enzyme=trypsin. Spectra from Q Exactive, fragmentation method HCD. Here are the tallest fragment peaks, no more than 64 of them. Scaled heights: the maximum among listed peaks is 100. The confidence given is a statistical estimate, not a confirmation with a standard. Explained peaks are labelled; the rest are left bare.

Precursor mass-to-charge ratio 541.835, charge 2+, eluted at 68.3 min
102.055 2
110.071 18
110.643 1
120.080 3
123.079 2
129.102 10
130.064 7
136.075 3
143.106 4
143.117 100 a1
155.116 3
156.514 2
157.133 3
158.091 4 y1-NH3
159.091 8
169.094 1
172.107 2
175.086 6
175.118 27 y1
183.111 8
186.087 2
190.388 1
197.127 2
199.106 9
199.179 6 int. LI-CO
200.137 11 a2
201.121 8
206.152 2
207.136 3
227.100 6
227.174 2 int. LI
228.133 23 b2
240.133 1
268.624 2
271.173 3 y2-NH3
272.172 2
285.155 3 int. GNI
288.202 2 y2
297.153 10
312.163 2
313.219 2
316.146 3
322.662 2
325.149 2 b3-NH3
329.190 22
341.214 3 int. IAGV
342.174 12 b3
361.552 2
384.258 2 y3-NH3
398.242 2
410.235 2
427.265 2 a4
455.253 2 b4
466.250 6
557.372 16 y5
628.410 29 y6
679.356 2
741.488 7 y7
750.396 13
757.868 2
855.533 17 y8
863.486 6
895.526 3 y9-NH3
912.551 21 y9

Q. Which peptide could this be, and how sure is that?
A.
- [+57.0215]-LGNIAGVLIR (fairly high, 85%)

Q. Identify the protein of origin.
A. Translation initiation factor IF-2 (infB, Q8CJQ8), residues 953 to 962.

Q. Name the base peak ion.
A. The m/z 143.117 peak is a1, meaning the first residue (L), charge 1+, minus CO.

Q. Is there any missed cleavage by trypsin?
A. Missed sites: 0.

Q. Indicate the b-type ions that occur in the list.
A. b2, b3 and b4.